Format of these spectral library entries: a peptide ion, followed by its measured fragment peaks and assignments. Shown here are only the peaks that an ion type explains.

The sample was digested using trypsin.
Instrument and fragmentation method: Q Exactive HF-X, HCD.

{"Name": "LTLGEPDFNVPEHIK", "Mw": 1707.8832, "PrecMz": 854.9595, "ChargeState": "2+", "moz": [1195.625, 623.359, 272.164, 215.142, 598.316, 300.159, 310.216, 197.131, 187.147, 401.209, 385.250, 1381.693, 514.295, 983.547, 496.282, 486.298, 171.115, 573.272, 147.115, 722.432, 120.083, 477.254, 836.477, 397.265, 187.074, 213.089, 129.104, 357.255, 260.200, 130.087, 364.165, 1098.576, 691.352, 474.205, 110.073, 102.056, 159.078, 747.892, 1494.769, 846.438, 367.237, 254.152], "I": [999, 866, 402, 355, 335, 315, 229, 212, 194, 191, 190, 162, 161, 158, 145, 124, 123, 121, 116, 94, 92, 89, 84, 82, 80, 80, 73, 67, 66, 65, 63, 60, 57, 54, 53, 53, 48, 46, 46, 46, 41, 41], "ann": ["y10", "y5", "internal TLG", "b2", "y10^2+", "internal LGE", "b3-H2O", "b2-H2O", "a2", "internal TLGE", "b4", "y12", "b5", "y8", "b5-H2O", "a5", "internal LG", "internal PDFNV", "y1", "y6", "imm F", "internal PEHI", "y7", "y3", "internal GE", "internal PD", "y1-H2O", "a4", "y2", "y1-NH3", "internal PEH", "y9", "y12^2+", "internal PDFN", "imm H", "imm E", "internal GE-CO", "y13^2+", "y13", "p-NH3^2+", "b4-H2O", "internal TLG-H2O"]}
Confidence: 0.99

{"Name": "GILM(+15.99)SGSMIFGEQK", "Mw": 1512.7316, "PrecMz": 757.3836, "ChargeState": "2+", "moz": [284.200, 1083.527, 171.115, 608.311, 461.241, 143.120, 147.115, 120.082, 1230.564, 996.499, 129.104, 130.088, 721.401, 275.174, 1166.566, 1035.521, 258.148, 102.056, 939.471, 101.073, 852.435], "I": [999, 697, 579, 555, 532, 513, 425, 338, 310, 269, 263, 201, 201, 190, 187, 152, 138, 130, 118, 110, 103], "ann": ["b3", "y10", "b2", "y5", "y4", "a2", "y1", "imm F", "y11", "y9", "y1-H2O", "y1-NH3", "y6", "y2", "y11-CH4SO", "b10-H2O", "y2-NH3", "imm E", "y8", "imm Q", "y7"]}
Confidence: 0.99

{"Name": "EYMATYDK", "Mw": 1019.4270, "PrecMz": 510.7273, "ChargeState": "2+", "moz": [129.104, 104.055, 597.295, 265.121, 147.115, 526.258, 136.077, 728.338, 262.143, 425.208, 130.088, 406.148, 579.283, 293.116, 102.057, 380.150, 275.105, 286.125, 304.137, 244.133], "I": [999, 941, 916, 827, 824, 613, 583, 552, 502, 437, 419, 319, 187, 161, 161, 131, 98, 77, 76, 76], "ann": ["y1-H2O", "imm M", "y5", "a2", "y1", "y4", "imm Y", "y6", "y2", "y3", "y1-NH3", "b3-H2O", "y5-H2O", "b2", "a1", "internal TYD", "b2-H2O", "internal MAT-H2O", "internal MAT", "y2-H2O"]}
Confidence: 0.99

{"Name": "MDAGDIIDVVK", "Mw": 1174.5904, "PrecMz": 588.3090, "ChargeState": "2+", "moz": [247.078, 104.054, 929.541, 1044.570, 219.083, 858.503, 573.368, 686.453, 460.282, 318.115, 147.115, 801.480, 345.254, 246.184, 244.096, 129.104, 199.183, 328.190, 359.124, 201.126, 227.178, 130.088, 286.141, 229.121, 159.078, 357.180, 342.208, 187.074, 490.166, 457.232, 129.068, 427.259, 399.229, 1027.537], "I": [999, 849, 549, 485, 478, 452, 268, 232, 229, 197, 182, 158, 147, 142, 123, 116, 113, 111, 108, 92, 92, 90, 75, 65, 64, 60, 60, 55, 54, 40, 33, 33, 31, 30], "ann": ["b2", "imm M", "y9", "y10", "a2", "y8", "y5", "y6", "y4", "b3", "y1", "y7", "y3", "y2", "internal DAG", "y1-H2O", "internal II-CO", "internal IDV", "internal DAGD", "internal DI-CO", "internal II", "y1-NH3", "internal GDI", "internal DI", "internal DA-CO", "internal AGDI", "internal DII", "internal DA", "b5", "internal DIID", "internal AG", "internal IDVV", "internal GDII", "y10-NH3"]}
Confidence: 0.99